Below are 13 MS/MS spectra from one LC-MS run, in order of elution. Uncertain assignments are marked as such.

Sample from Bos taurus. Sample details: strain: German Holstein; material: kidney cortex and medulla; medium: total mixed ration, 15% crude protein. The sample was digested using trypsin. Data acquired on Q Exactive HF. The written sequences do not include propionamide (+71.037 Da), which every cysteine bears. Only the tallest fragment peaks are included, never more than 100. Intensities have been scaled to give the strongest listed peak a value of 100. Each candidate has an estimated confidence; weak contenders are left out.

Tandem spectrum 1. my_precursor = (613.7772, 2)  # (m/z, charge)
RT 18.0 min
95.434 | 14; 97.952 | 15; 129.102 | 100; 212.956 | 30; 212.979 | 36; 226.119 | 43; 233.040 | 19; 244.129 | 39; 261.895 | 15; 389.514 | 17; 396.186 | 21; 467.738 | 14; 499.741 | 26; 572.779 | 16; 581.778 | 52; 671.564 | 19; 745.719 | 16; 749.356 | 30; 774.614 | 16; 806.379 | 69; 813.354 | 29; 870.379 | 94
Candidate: KDDSEFGNWK isolated at M+1, probability 50%
Measured neutral mass: 1225.540 Da (M+1 peak)
Peak assignments: 129.10 -> y1-H2O, 226.12 -> b2-H2O, 244.13 -> b2

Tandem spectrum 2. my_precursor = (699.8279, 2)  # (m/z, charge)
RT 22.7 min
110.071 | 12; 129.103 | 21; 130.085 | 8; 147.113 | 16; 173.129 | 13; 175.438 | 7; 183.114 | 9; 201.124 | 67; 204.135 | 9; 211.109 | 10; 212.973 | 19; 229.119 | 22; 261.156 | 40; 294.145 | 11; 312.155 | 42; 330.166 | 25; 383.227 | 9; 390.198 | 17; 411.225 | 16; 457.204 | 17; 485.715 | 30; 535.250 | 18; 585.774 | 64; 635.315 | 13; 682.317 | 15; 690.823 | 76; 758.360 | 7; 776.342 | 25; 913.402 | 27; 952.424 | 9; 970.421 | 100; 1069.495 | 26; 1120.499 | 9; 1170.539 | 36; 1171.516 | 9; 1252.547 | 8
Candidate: EVTVGHEQEEGGK, probability 99%
Modified residues: none; Calculated mass: 1397.6423 Da; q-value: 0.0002; Measured neutral mass: 1397.641 Da
Peak assignments: 970.42 -> y9, 690.82 -> precursor-H2O^2, 201.12 -> a2, 585.77 -> y11^2, 261.16 -> y3, 1170.54 -> y11, 485.72 -> y9^2, 913.40 -> y8, 1069.50 -> y10, 776.34 -> y7, 330.17 -> b3, 229.12 -> b2, 129.10 -> y1-H2O, 535.25 -> y10^2, 390.20 -> y4, 457.20 -> y8^2, 411.23 -> b4-H2O, 147.11 -> y1, 110.07 -> H immonium, 211.11 -> b2-H2O, 1120.50 -> b10-H2O, 204.14 -> y2, 1252.55 -> b12, 130.09 -> y1-NH3

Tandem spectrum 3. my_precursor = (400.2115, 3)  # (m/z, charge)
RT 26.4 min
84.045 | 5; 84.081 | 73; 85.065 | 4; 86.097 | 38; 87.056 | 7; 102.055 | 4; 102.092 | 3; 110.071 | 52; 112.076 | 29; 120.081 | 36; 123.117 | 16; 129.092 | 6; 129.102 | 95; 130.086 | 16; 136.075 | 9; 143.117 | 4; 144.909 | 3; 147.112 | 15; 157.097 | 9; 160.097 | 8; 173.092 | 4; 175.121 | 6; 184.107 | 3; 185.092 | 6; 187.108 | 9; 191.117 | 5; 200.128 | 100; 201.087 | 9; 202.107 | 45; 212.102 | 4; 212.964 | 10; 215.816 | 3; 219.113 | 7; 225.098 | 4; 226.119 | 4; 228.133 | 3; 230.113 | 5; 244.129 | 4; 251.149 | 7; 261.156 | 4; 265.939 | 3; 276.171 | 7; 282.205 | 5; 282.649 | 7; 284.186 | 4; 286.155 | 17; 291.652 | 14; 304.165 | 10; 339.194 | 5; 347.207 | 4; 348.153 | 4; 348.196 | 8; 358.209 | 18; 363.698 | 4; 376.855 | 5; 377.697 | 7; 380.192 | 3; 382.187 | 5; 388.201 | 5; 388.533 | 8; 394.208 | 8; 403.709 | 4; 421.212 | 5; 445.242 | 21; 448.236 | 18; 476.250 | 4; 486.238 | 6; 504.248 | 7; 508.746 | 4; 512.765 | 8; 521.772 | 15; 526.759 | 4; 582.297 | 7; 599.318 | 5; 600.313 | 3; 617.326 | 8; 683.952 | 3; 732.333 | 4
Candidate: [Formyl]-KFAELHSPNK, probability 90%
Modified residues: formylation on the N-terminus; Calculated mass: 1197.6142 Da; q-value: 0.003; Measured neutral mass: 1197.613 Da
Peak assignments: 129.10 -> a1, 84.08 -> K-NH3 immonium, 110.07 -> H immonium, 86.10 -> L/I immonium, 120.08 -> F immonium, 445.24 -> y4, 358.21 -> y3, 448.24 -> y8^2, 286.16 -> b2-H2O, 130.09 -> y1-NH3, 147.11 -> y1, 521.77 -> y9^2, 291.65 -> y5^2, 304.17 -> b2, 201.09 -> internal-AE, 157.10 -> b1, 394.21 -> precursor-H2O^3, 617.33 -> b5, 512.77 -> y9-H2O^2, 348.20 -> y6^2, 219.11 -> internal-FA, 276.17 -> a2, 504.25 -> b4, 87.06 -> N immonium, 251.15 -> internal-LH, 582.30 -> y5, 282.65 -> y5-H2O^2, 377.70 -> b6^2, 185.09 -> internal-SP, 486.24 -> b4-H2O, 191.12 -> internal-FA-CO, 599.32 -> b5-H2O, 421.21 -> b7^2, 84.05 -> E-H2O immonium, 339.19 -> y6-H2O^2, 403.71 -> y7-H2O^2, 526.76 -> b9^2, 102.06 -> E immonium, 347.21 -> a3, 476.25 -> a4, 348.15 -> internal-FAE, 244.13 -> y2-NH3, 173.09 -> internal-AE-CO, 212.10 -> internal-PN, 225.10 -> internal-HS, 261.16 -> y2, 380.19 -> internal-ELH, 600.31 -> b5-NH3, 184.11 -> internal-PN-CO

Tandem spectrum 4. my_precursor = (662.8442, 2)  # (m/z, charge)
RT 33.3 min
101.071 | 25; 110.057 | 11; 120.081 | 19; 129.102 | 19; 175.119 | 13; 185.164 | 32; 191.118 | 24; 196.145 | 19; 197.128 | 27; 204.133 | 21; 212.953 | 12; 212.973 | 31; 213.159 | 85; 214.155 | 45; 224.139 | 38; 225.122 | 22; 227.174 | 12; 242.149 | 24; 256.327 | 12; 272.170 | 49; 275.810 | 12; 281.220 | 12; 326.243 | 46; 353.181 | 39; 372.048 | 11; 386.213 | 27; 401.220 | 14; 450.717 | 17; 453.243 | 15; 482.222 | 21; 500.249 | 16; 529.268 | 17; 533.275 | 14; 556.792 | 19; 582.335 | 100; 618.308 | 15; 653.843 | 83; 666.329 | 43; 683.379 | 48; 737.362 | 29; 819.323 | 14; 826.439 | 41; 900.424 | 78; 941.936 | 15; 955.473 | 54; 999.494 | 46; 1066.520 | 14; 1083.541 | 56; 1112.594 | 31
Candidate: QLQEE[Methyl]TPVGGPR, probability 90%
Modified residues: methylation on E5; Calculated mass: 1323.6783 Da; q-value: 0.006; Measured neutral mass: 1323.674 Da
Peak assignments: 582.34 -> y6, 653.84 -> precursor-H2O^2, 1083.54 -> y10, 955.47 -> y9, 272.17 -> y2, 683.38 -> y7, 214.16 -> a2, 826.44 -> y8, 353.18 -> b3-NH3, 224.14 -> b2-H2O, 197.13 -> internal-PV, 386.21 -> y4, 101.07 -> a1, 242.15 -> b2, 225.12 -> b2-NH3, 482.22 -> b4-NH3, 533.28 -> y10-H2O^2, 1066.52 -> y10-NH3, 175.12 -> y1

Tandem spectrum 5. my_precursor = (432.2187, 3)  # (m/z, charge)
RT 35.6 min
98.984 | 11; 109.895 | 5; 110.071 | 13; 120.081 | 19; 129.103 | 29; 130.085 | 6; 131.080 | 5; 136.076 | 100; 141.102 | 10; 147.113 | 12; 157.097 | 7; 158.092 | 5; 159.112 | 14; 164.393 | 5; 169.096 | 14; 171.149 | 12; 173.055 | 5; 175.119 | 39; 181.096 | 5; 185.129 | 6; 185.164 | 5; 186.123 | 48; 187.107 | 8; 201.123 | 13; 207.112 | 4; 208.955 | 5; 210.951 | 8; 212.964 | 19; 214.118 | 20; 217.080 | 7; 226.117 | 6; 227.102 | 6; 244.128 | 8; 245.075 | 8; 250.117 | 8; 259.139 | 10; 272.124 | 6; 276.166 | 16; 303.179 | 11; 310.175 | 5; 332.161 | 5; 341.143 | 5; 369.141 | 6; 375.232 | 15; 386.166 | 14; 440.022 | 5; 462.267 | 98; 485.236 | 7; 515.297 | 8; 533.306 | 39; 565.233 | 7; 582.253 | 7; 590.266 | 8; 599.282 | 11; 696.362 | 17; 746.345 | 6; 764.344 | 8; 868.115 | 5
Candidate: NVN[Deamidated]GVNYASVTR, probability 95%
Modified residues: deamidation on N3; Calculated mass: 1293.6313 Da; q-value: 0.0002; Measured neutral mass: 1293.634 Da
Peak assignments: 136.08 -> Y immonium, 462.27 -> y4, 186.12 -> a2, 175.12 -> y1, 533.31 -> y5, 129.10 -> internal-GV-CO, 214.12 -> b2, 696.36 -> y6, 276.17 -> y2, 375.23 -> y3, 169.10 -> internal-SV-H2O, 159.11 -> internal-SV-CO, 386.17 -> b4, 201.12 -> internal-VT, 599.28 -> b6, 259.14 -> y2-NH3, 515.30 -> y5-H2O, 187.11 -> internal-SV, 485.24 -> b5, 157.10 -> internal-GV, 582.25 -> b6-NH3, 369.14 -> b4-NH3, 272.12 -> internal-VN[Deamidated]G, 173.06 -> internal-N[Deamidated]G, 158.09 -> y1-NH3

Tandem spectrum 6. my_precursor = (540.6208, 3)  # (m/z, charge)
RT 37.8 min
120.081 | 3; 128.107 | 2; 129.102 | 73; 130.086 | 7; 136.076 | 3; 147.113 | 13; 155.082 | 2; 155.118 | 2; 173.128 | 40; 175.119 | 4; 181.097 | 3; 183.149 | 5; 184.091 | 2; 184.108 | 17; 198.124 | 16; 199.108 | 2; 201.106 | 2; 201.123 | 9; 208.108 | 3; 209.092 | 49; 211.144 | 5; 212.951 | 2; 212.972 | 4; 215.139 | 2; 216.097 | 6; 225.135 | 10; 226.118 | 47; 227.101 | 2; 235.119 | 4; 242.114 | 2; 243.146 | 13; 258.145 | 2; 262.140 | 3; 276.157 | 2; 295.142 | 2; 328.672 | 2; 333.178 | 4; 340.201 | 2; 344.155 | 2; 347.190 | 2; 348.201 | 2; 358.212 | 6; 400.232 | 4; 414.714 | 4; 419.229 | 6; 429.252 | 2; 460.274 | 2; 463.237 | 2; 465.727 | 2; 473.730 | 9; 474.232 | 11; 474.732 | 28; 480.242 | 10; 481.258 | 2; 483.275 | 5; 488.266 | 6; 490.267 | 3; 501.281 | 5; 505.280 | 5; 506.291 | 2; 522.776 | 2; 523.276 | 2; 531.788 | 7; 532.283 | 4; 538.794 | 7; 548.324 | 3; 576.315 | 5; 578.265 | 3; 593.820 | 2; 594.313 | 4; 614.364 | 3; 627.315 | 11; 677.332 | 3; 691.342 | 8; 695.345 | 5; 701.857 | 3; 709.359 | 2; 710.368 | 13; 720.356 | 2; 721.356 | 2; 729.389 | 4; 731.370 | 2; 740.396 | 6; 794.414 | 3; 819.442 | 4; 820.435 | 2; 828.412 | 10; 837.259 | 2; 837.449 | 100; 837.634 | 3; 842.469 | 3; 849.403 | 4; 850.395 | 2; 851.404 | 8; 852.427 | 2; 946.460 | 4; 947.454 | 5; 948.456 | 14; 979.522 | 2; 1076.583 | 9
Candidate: TVSQQPHLDLTPAGR, probability 95%
Modified residues: none; Calculated mass: 1618.8427 Da; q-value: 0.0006; Measured neutral mass: 1618.841 Da
Peak assignments: 173.13 -> a2, 710.37 -> y13^2, 1076.58 -> y10, 201.12 -> b2, 538.79 -> y10^2, 483.28 -> y5-H2O, 501.28 -> y5, 729.39 -> y7, 400.23 -> y4, 594.31 -> y11-NH3^2, 175.12 -> y1, 842.47 -> y8, 701.86 -> y13-NH3^2, 614.36 -> y6, 490.27 -> y9^2, 979.52 -> y9, 593.82 -> y11-H2O^2, 481.26 -> y9-H2O^2

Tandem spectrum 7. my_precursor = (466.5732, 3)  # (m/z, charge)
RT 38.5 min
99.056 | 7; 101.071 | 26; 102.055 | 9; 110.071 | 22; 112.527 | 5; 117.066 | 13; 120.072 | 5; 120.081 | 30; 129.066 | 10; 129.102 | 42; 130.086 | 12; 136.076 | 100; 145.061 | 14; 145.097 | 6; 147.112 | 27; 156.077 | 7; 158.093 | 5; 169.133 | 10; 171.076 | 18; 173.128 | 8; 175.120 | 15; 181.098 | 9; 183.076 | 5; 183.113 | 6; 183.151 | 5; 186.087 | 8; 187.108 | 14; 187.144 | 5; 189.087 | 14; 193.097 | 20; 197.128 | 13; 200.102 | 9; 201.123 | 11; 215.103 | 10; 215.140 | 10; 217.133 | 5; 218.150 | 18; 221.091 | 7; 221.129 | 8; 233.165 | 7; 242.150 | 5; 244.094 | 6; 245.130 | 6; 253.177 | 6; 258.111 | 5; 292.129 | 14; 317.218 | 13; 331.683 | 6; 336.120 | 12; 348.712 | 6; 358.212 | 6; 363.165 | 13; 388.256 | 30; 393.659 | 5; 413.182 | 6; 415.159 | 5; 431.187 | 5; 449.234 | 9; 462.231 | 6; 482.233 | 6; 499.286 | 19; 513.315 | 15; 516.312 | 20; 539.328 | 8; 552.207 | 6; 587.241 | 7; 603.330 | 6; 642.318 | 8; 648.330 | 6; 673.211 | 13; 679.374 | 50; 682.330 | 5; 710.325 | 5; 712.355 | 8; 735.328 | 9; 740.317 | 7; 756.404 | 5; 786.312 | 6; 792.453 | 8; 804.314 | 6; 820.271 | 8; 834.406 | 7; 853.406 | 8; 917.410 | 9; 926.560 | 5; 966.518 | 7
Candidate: GSNATSSLYQAVAK isolated at M+1, probability 99%
Modified residues: none; Calculated mass: 1395.6994 Da; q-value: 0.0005; Measured neutral mass: 1396.698 Da (M+1 peak)
Peak assignments: 136.08 -> Y immonium, 679.37 -> y6, 129.10 -> y1-H2O, 388.26 -> y4, 147.11 -> y1, 101.07 -> Q immonium, 516.31 -> y5, 499.29 -> y5-NH3, 218.15 -> y2, 145.06 -> b2, 317.22 -> y3, 363.17 -> internal-YQA, 117.07 -> a2, 130.09 -> y1-NH3, 201.12 -> y2-NH3, 792.45 -> y7, 966.52 -> y9, 587.24 -> b7-H2O, 462.23 -> internal-YQAV, 413.18 -> b5-H2O, 331.68 -> y6-NH3^2, 242.15 -> internal-AVA, 431.19 -> b5

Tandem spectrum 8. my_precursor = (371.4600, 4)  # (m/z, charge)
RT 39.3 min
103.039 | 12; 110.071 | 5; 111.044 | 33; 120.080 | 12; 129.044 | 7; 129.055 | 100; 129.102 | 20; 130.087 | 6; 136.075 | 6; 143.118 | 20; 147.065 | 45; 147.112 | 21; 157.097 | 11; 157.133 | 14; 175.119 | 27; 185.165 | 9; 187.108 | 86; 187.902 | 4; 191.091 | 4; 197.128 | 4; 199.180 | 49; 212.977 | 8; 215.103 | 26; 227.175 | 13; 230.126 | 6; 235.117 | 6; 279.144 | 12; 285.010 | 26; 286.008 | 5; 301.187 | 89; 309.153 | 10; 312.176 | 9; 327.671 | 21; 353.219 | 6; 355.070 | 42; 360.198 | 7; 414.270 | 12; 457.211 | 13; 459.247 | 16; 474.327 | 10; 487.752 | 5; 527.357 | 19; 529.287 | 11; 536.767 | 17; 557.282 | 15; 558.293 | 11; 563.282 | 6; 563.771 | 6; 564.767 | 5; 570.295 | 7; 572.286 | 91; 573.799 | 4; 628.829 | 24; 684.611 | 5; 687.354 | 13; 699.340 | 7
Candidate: ILLANRN[Deamidated]EVFHR, probability 50%; alternatively ILLAN[Deamidated]RNEVFHR, probability 45%
The site of the modification is ambiguous.
Measured neutral mass: 1481.811 Da
Peak assignments (first sequence): 572.29 -> y9^2, 199.18 -> a2, 175.12 -> y1, 628.83 -> y10^2, 536.77 -> y8^2, 459.25 -> y3, 687.35 -> y5, 227.18 -> b2, 120.08 -> F immonium, 312.18 -> y2, 563.77 -> y9-NH3^2, 563.28 -> y9-H2O^2, 230.13 -> y3^2, 110.07 -> H immonium

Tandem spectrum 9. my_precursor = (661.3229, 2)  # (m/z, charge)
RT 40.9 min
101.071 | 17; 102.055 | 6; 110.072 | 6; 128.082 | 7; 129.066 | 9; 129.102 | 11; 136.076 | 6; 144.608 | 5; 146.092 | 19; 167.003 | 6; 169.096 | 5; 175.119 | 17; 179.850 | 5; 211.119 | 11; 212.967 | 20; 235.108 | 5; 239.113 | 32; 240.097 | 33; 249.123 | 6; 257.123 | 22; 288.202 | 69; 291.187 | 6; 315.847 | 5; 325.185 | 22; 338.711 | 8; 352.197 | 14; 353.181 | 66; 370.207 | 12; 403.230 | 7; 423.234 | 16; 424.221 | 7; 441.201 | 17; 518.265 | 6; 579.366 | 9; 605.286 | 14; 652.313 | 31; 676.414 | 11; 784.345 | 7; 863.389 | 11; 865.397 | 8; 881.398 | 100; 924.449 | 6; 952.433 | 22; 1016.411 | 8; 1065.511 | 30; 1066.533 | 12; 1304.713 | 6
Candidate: QQLAP[Oxidation]YSDDLR, probability 50%
Measured neutral mass: 1320.631 Da
Peak assignments: 881.40 -> y7, 288.20 -> y2, 353.18 -> b3-NH3, 240.10 -> b2-NH3, 239.11 -> b2-H2O, 652.31 -> precursor-H2O^2, 1065.51 -> y9, 257.12 -> b2, 952.43 -> y8, 175.12 -> y1, 441.20 -> y7^2, 101.07 -> a1, 423.23 -> b4-H2O, 605.29 -> y5, 352.20 -> b3-H2O, 370.21 -> b3, 863.39 -> y7-H2O, 424.22 -> b4-NH3, 403.23 -> y3, 136.08 -> Y immonium

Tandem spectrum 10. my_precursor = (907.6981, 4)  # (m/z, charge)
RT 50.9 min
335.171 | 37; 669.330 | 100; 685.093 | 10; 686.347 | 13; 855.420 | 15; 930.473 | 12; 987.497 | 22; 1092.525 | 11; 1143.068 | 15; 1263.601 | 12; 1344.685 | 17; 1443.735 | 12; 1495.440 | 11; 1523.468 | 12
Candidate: KNADGVTLMGINQTGDQASQNKPSSDLSVPGNPER isolated at M+2, probability 55%
Measured neutral mass: 3626.763 Da (M+2 peak)
Peak assignments: 669.33 -> y6, 335.17 -> y6^2, 987.50 -> b10, 855.42 -> y8, 686.35 -> b7, 1263.60 -> y24^2, 1443.74 -> b14, 930.47 -> b9

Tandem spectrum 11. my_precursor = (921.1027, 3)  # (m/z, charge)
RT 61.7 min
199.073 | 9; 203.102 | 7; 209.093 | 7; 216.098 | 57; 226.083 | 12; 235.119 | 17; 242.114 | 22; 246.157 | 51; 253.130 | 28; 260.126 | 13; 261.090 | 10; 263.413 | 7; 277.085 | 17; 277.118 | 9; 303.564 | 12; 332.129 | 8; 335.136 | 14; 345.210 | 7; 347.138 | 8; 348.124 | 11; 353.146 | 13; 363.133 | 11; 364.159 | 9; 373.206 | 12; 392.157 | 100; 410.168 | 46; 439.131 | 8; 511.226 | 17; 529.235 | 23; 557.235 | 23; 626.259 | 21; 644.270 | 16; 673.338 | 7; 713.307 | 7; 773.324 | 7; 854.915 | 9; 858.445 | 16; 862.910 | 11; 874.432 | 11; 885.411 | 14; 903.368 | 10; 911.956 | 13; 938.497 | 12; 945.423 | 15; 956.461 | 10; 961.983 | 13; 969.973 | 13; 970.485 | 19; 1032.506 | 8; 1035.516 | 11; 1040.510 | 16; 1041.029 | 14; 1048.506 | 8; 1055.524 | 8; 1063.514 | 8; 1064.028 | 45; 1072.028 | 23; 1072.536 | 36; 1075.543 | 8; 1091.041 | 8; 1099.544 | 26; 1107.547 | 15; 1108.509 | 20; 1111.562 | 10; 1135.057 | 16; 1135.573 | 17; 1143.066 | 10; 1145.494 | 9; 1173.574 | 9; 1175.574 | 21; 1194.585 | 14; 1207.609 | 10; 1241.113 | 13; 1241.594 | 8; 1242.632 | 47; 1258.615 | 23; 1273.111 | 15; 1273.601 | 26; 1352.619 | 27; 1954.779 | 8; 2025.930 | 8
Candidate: SQM[Oxidation]EAAGFTISGANHPICPVMLGDAR isolated at M+1, probability 90%
Modified residues: oxidation on M3; Calculated mass: 2759.2829 Da; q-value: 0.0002; Measured neutral mass: 2760.286 Da (M+1 peak)
Peak assignments: 216.10 -> b2, 246.16 -> y2, 1242.63 -> y11, 1064.03 -> y20^2, 1099.54 -> y21^2, 858.45 -> y8, 1135.06 -> y22^2, 1273.11 -> y24^2, 335.14 -> a3, 1241.11 -> y24-CH4SO^2, 961.98 -> y18^2, 363.13 -> b3, 1035.52 -> y19^2, 348.12 -> internal-M[Oxidation]EA, 199.07 -> b2-NH3, 854.92 -> y16^2, 1091.04 -> y21-NH3^2, 1032.51 -> y9, 1055.52 -> y20-NH3^2

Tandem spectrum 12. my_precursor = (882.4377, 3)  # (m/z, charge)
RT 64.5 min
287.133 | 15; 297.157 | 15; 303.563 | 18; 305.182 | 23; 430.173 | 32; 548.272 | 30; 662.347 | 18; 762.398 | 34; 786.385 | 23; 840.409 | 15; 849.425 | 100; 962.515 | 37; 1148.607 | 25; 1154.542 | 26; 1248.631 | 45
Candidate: WDQLKPGDDVIETGQLSTLDQSAK isolated at M+1, probability 85%
Modified residues: none; Calculated mass: 2643.3028 Da; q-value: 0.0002; Measured neutral mass: 2644.291 Da (M+1 peak)
Peak assignments: 849.43 -> y8, 1248.63 -> y12, 962.52 -> y9, 762.40 -> y7, 430.17 -> b3, 548.27 -> y5, 1154.54 -> b10, 305.18 -> y3, 287.13 -> internal-TGQ

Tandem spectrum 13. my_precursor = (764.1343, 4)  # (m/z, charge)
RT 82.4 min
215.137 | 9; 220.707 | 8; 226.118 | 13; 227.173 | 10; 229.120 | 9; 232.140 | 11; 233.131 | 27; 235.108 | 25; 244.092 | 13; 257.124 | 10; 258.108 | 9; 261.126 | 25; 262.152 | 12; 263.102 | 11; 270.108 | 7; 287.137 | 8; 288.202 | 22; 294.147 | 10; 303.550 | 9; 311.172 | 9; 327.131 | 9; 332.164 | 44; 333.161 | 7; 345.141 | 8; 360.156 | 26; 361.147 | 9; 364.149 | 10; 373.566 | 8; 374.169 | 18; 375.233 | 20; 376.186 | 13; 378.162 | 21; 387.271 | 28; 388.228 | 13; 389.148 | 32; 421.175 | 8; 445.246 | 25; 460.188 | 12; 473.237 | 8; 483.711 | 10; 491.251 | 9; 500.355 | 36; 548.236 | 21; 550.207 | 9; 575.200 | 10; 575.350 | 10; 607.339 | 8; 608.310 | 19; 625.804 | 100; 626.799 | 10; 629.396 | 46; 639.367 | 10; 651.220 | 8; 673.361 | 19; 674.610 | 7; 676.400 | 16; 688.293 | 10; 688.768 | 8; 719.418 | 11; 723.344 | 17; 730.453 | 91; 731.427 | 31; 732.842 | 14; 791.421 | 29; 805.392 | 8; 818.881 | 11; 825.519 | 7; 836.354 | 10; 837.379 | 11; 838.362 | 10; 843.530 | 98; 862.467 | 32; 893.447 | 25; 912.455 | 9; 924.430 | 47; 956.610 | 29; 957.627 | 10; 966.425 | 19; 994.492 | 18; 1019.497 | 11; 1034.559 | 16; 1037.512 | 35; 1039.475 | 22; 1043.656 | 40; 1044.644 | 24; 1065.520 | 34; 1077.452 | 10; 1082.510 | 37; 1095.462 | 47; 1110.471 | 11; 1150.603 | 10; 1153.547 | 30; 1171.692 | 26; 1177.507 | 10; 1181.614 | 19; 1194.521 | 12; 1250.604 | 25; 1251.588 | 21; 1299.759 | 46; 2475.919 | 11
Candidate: M[Oxidation]IALYDNEEVGSESAQGAQSLLTELVLR isolated at M+1, probability 98%
Modified residues: oxidation on M1; Calculated mass: 3051.5070 Da; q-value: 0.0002; Measured neutral mass: 3052.508 Da (M+1 peak)
Peak assignments: 843.53 -> y7, 1095.46 -> b9, 629.40 -> y5, 1299.76 -> y12, 332.16 -> b3, 500.36 -> y4, 956.61 -> y8, 387.27 -> y3, 233.13 -> a2, 1171.69 -> y10, 261.13 -> b2, 445.25 -> b4, 288.20 -> y2, 966.43 -> b8, 608.31 -> b5, 723.34 -> b6, 1194.52 -> b10, 837.38 -> b7, 1077.45 -> b9-H2O, 257.12 -> internal-AQG, 1177.51 -> b10-NH3, 825.52 -> y7-H2O